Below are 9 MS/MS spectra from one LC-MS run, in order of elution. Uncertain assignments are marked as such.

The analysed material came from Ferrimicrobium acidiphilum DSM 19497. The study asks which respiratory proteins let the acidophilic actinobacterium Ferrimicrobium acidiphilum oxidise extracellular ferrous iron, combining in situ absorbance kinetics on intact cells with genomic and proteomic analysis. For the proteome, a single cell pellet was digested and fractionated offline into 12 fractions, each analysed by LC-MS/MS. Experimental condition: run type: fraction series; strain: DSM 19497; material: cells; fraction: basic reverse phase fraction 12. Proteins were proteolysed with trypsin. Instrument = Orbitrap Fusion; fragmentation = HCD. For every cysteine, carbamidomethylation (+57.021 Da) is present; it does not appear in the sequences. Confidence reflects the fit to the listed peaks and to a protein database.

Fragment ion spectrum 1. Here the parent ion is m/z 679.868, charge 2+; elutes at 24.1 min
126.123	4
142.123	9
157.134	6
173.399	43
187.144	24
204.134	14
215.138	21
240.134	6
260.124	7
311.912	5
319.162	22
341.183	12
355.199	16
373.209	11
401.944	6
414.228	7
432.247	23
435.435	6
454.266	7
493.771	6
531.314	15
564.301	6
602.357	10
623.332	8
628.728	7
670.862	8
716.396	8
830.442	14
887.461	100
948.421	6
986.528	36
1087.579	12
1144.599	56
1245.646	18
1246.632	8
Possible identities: no confident match

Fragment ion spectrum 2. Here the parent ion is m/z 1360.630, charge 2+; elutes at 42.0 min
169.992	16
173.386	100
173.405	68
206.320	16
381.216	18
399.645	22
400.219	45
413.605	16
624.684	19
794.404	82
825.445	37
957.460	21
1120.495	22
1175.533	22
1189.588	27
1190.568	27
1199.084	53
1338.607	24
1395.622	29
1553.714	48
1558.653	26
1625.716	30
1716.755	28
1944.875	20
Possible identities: none found

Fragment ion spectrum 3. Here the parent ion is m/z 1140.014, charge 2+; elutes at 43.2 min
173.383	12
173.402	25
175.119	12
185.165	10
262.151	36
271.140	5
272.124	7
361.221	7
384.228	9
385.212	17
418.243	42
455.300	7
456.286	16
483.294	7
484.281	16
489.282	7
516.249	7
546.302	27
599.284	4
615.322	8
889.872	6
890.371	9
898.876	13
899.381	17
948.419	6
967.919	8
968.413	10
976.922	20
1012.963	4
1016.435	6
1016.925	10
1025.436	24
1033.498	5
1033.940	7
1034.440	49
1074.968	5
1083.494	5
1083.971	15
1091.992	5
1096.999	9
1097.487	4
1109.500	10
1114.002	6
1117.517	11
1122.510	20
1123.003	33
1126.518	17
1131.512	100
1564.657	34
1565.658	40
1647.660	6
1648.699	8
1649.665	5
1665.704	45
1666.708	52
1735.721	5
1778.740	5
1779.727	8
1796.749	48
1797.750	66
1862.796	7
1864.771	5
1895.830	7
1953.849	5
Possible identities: unknown

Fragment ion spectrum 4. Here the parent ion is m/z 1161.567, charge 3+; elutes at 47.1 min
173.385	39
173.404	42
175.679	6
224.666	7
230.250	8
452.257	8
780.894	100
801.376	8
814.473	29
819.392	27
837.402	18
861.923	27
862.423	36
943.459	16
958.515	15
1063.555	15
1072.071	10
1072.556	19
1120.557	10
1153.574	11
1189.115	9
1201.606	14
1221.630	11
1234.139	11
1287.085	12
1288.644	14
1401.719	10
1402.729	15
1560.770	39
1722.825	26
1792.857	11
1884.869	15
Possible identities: no peptide assigned

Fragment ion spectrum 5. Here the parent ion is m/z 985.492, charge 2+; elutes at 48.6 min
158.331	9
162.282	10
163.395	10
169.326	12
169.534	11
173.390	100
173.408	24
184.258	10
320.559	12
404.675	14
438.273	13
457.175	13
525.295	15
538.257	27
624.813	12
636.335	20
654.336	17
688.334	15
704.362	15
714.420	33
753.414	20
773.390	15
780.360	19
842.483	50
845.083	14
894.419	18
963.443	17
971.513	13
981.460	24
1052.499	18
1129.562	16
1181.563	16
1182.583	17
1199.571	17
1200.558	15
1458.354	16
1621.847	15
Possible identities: no reliable match

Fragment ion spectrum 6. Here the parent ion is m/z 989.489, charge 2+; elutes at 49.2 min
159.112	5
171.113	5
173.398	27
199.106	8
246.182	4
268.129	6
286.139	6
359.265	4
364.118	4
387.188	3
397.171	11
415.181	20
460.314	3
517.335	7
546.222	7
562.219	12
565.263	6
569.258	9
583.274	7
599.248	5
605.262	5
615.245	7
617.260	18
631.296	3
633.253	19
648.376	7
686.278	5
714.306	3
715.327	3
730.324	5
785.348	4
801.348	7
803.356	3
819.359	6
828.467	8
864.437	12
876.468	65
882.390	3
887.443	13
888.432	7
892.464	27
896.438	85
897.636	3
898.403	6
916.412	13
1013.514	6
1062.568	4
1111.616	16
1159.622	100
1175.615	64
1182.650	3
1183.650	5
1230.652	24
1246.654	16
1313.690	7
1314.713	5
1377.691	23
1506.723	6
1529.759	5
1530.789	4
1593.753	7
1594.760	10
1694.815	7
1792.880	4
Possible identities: no reliable match

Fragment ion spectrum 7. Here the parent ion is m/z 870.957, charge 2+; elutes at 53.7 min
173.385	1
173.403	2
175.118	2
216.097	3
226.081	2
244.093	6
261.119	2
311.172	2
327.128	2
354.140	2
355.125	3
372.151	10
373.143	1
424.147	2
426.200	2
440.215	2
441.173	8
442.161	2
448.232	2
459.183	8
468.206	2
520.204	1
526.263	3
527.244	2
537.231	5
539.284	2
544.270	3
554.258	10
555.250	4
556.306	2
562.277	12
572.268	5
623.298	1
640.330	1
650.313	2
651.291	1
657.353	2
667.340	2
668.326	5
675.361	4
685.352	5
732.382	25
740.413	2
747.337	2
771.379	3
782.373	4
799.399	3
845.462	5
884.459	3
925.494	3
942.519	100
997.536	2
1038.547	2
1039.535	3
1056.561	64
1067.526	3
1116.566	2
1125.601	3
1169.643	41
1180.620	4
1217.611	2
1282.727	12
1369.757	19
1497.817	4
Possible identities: unidentified

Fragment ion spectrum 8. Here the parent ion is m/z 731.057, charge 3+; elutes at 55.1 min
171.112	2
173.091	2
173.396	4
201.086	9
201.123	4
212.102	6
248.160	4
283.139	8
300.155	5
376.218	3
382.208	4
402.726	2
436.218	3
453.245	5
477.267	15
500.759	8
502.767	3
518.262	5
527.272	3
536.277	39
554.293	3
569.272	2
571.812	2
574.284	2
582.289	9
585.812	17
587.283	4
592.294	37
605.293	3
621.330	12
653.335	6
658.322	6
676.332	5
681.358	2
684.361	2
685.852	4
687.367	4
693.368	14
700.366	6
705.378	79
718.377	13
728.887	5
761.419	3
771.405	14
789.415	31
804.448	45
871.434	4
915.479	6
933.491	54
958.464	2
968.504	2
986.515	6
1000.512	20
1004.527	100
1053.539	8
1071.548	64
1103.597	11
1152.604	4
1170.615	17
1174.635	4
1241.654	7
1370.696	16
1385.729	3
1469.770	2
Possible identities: {"HLPSSRSPAASVPSVLPMETK": 0.40}
Peak labels:
171.112	2	unassigned
173.091	2	unassigned
173.396	4	unassigned
201.086	9	unassigned
201.123	4	unassigned
212.102	6	unassigned
248.160	4	y2
283.139	8	unassigned
300.155	5	unassigned
376.218	3	unassigned
382.208	4	unassigned
402.726	2	unassigned
436.218	3	unassigned
453.245	5	unassigned
477.267	15	unassigned
500.759	8	unassigned
502.767	3	b10^2+
518.262	5	unassigned
527.272	3	unassigned
536.277	39	unassigned
554.293	3	unassigned
569.272	2	unassigned
571.812	2	unassigned
574.284	2	unassigned
582.289	9	unassigned
585.812	17	y11-NH3^2+
587.283	4	y5-H2O
592.294	37	unassigned
605.293	3	y5
621.330	12	y12-NH3^2+
653.335	6	unassigned
658.322	6	unassigned
676.332	5	unassigned
681.358	2	unassigned
684.361	2	unassigned
685.852	4	unassigned
687.367	4	unassigned
693.368	14	unassigned
700.366	6	y6-H2O
705.378	79	y14-NH3^2+
718.377	13	y6
728.887	5	b15-NH3^2+
761.419	3	unassigned
771.405	14	unassigned
789.415	31	unassigned
804.448	45	unassigned
871.434	4	unassigned
915.479	6	b9-H2O
933.491	54	b9
958.464	2	unassigned
968.504	2	unassigned
986.515	6	b10-H2O
1000.512	20	unassigned
1004.527	100	b10
1053.539	8	unassigned
1071.548	64	unassigned
1103.597	11	unassigned
1152.604	4	unassigned
1170.615	17	y11-NH3
1174.635	4	unassigned
1241.654	7	y12-NH3
1370.696	16	unassigned
1385.729	3	unassigned
1469.770	2	unassigned

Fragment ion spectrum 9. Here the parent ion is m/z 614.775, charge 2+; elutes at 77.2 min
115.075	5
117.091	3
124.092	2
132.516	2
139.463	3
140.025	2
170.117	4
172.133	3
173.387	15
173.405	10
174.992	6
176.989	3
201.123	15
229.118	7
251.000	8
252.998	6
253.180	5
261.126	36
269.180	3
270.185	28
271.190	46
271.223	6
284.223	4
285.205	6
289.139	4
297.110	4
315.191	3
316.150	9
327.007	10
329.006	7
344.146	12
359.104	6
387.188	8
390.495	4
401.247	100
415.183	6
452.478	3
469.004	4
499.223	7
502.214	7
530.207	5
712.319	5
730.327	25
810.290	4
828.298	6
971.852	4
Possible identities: no confident match